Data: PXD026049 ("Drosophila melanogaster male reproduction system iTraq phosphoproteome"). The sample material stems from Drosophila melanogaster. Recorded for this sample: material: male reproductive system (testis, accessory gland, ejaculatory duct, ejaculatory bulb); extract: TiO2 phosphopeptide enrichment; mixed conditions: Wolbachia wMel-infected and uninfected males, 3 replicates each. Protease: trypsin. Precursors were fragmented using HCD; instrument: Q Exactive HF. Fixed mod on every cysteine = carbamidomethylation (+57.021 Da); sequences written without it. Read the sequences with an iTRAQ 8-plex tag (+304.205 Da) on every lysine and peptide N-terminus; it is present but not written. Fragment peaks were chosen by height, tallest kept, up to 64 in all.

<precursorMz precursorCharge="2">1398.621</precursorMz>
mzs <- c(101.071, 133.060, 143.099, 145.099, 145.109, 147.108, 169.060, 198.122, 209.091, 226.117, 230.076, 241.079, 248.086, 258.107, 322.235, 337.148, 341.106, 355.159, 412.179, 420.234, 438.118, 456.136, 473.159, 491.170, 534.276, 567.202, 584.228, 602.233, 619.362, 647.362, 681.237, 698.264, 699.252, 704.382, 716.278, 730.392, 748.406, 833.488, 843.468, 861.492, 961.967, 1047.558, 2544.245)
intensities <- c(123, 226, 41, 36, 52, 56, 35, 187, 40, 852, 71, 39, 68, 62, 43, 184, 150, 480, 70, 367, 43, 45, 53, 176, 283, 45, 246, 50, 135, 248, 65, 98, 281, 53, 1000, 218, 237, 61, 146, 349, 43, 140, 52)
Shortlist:
  DNLTLWTSDTQGDEAEPQEGGDN	fairly high, 90%
Mods: only the fixed ones
Monoisotopic mass: 2795.2313 Da
Backbone bonds with an ion: 10 of 22
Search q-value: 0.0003
Species: Drosophila melanogaster
Precursor neutral mass: 2795.227 Da
Peak labels: 716.28 (y7) | 226.12 (internal PQ) | 355.16 (internal EPQ) | 420.23 (b1) | 861.49 (b5) | 534.28 (b2) | 699.25 (y7-NH3) | 647.36 (b3) | 584.23 (internal PQEGGD) | 748.41 (b4) | 133.06 (y1) | 730.39 (b4-H2O) | 198.12 (internal PQ-CO) | 337.15 (internal EPQ-H2O) | 491.17 (y5) | 1047.56 (b6) | 619.36 (a3) | 101.07 (Imm-Q) | 698.26 (y7-H2O) | 230.08 (y2-H2O) | 412.18 (internal PQEG) | 248.09 (y2) | 258.11 (internal QE) | 473.16 (y5-H2O)